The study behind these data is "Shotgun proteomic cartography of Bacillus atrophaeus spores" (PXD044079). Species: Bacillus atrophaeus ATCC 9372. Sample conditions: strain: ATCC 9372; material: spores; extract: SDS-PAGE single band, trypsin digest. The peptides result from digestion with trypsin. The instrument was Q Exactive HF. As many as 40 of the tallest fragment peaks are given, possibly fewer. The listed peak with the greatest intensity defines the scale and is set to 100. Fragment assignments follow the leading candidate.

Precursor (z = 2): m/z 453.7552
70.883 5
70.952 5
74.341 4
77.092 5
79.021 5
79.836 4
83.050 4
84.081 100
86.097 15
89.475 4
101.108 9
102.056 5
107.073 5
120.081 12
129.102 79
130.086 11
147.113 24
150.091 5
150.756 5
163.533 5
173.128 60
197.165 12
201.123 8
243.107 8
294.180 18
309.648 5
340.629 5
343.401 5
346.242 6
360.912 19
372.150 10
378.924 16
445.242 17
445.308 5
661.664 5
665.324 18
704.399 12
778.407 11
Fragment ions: 84.081 -> imm. K-NH3 | 86.097 -> imm. L/I | 101.108 -> a1 | 102.056 -> imm. E | 120.081 -> imm. F | 129.102 -> y1-H2O | 130.086 -> y1-NH3 | 147.113 -> y1 | 294.180 -> y2 | 372.150 -> internal-NQE | 445.242 -> precursor-NH3(2+) | 665.324 -> y5 | 778.407 -> y6
Sequence: KINQEFK
Confidence: firm, 98%
Also possible: none
Modified residues: none; Elemental formula: C41H67N11O12; Precursor mass error: -1.3 ppm; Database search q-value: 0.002; Protein match: DUF3298/DUF4163 domain-containing protein (BATR1942_17535, A0ABM5M2H0); Residues: 66-72; Observed mass: 905.496 Da